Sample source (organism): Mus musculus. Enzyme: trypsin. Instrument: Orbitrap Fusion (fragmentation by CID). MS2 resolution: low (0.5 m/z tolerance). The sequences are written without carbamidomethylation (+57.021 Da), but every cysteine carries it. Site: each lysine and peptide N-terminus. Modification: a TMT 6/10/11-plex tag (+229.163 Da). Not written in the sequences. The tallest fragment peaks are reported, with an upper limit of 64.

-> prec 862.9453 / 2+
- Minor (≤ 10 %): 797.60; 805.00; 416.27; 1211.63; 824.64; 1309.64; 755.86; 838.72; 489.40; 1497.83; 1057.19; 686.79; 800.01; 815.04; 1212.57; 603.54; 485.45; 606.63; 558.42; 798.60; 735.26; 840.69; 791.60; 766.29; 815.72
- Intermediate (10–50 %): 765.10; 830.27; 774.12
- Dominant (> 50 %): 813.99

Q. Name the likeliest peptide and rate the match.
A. {"ADS[Phospho]KES[Phospho]LK": 0.99}

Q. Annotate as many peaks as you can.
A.
  416.27 b2
  485.45 b3-H3PO4
  489.40 y2
  558.42 y3-H3PO4
  813.99 prec-H3PO4²⁺
  1211.63 y6-H3PO4
  1212.57 y6-H3PO4 13C
  1309.64 y6

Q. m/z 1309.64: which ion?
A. The ion y6 gives the peak at m/z 1309.64; it corresponds to the last 6 residues (SKESLK), charge 1+.

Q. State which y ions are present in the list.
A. y2 and y6.

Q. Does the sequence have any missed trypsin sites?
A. Number missed: 1, directly after K4.